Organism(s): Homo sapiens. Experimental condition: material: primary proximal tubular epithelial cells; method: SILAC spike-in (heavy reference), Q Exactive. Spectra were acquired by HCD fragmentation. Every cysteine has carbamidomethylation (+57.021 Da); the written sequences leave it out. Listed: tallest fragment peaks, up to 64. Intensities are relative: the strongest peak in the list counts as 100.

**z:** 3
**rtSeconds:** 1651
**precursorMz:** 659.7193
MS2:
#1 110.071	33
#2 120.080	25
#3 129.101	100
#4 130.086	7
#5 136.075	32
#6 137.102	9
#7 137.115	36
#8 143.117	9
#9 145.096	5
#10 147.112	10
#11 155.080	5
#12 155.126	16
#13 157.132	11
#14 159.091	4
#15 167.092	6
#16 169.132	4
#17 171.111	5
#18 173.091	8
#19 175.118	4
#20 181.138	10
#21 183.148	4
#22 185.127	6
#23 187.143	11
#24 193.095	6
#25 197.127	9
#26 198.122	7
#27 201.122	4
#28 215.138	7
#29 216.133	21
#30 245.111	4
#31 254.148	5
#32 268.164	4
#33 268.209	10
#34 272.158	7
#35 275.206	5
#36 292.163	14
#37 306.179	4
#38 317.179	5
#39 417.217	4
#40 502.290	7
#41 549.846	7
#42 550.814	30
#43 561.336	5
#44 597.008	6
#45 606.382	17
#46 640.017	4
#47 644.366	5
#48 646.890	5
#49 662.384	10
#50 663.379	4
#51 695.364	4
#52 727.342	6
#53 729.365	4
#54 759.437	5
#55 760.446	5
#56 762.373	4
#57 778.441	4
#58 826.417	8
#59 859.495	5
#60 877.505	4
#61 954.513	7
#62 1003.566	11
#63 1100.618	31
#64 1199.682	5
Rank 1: SKTAVYKVPPFTFHVKK
Probability: 0.99
Mods: none | Molecular formula: C96H149N23O22 | Theoretical neutral mass: 1976.1248 Da | Precursor mass error: +5.7 ppm | Backbone bonds with an ion: 8 of 16 | Protein: Caveolae-associated protein 1 (CAVIN1, Q6NZI2) | Position in protein: 311-327 | Order taken from the database: S1-K2, A4-K7, P10-F11, T12-V15
Peak assignments: 110.071 imm. H, 120.080 imm. F, 129.101 y1-H2O, 130.086 y1-NH3, 136.075 imm. Y, 147.112 y1, 159.091 b3²⁺, 198.122 b2-H2O, 216.133 b2, 254.148 int. TAV-H2O, 272.158 int. TAV, 275.206 y2, 317.179 b3, 502.290 y8²⁺, 550.814 y9²⁺, 729.365 int. PFTFHV, 759.437 y6, 778.441 b7, 859.495 b8-H2O, 877.505 b8, 1003.566 y8, 1100.618 y9, 1199.682 y10